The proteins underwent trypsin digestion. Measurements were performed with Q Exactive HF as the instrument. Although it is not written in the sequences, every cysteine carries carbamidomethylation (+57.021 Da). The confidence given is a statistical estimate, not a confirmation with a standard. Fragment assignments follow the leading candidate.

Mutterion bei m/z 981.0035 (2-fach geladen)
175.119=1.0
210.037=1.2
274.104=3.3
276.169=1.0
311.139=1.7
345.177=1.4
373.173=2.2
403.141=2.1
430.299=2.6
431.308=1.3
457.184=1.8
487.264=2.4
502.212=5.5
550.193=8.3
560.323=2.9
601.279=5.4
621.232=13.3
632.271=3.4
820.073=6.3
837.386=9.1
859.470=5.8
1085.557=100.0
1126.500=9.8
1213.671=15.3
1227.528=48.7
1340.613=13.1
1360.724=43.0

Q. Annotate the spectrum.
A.
175.119 y1
487.264 y4
859.470 y8
1085.557 y10
1213.671 y11
1360.724 y12
274.104 b3
373.173 b4
502.212 b5
601.279 b6
345.177 a4
276.169 int FK

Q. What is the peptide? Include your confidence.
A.
1. SDAVEVFKPETGLTPTNR (confidence 0.99)

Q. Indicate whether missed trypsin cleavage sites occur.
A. It has none.

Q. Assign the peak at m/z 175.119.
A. Peak m/z 175.119 -> y1: the last residue (R), charge 1+.

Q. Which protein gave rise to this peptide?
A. Cytochrome b-c1 complex subunit Rieske, mitochondrial (risp, Q8HEB4), residues 56 to 73 (shared; other genes: 1).

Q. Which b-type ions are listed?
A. b3, b4, b5 and b6.